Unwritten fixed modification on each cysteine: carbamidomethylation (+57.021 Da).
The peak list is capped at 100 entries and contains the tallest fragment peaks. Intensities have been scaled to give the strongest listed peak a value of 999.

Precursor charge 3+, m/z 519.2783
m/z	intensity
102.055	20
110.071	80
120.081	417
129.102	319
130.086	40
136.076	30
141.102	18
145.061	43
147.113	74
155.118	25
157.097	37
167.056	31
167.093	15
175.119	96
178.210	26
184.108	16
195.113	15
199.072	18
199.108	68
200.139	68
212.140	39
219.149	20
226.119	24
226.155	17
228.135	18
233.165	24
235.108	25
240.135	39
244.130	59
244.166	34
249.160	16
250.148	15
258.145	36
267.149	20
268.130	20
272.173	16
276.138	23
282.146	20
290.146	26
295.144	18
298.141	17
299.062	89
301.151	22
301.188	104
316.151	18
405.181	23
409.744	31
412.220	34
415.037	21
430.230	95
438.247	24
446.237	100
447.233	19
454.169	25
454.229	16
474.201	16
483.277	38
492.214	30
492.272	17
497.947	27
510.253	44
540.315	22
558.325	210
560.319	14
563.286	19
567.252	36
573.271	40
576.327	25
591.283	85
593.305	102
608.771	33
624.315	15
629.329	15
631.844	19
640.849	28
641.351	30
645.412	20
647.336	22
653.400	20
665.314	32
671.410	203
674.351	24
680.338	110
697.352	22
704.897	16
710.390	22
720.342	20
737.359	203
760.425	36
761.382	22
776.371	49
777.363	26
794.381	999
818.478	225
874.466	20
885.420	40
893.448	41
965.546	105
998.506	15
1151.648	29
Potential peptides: {"M[Oxidation]KESVFFIKEGPK": 0.99}
Elemental formula: C72H114N16O20S | Explained intensity: 45% | Bonds covered: 12 of 12 | Neutral mass: 1554.813 Da
Ions assigned: y(1) (147.113), y(2) (244.166), y(3) (301.188), y(4) (430.230), y(5) (558.325), y(6) (671.410), y(7) (818.478), y(7)^2+ (409.744), y(8) (965.546), y(8)^2+ (483.277), y(10) (1151.648), y(10)^2+ (576.327), y(11)^2+ (640.849), y(12)^2+ (704.897), b(2) (276.138), b(3) (405.181), b(4) (492.214), b(5) (591.283), b(7) (885.420), b(8) (998.506), y(1)-H2O (129.102), y(1)-NH3 (130.086), y(2)-H2O (226.155), y(4)-H2O (412.220), y(5)-H2O (540.315), y(6)-H2O (653.400), y(11)-H2O^2+ (631.844), b(2)-CH4SO (212.140), b(4)-H2O (474.201), b(5)-H2O (573.271), b(6)-CH4SO (674.351), b(6)-H2O (720.342), a(5) (563.286), parent-CH4SO^3+ (497.947), int(ESV-H2O) (298.141), int(ESV) (316.151), imm(E) (102.055), imm(F) (120.081), y(11)^2+ isotope (641.351)

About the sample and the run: The sample was prepared from Borreliella burgdorferi. Sample details: run type: fraction series; strain: B31-5A4; extract: total proteome, high pH reversed-phase fractionation; fraction: fraction 11.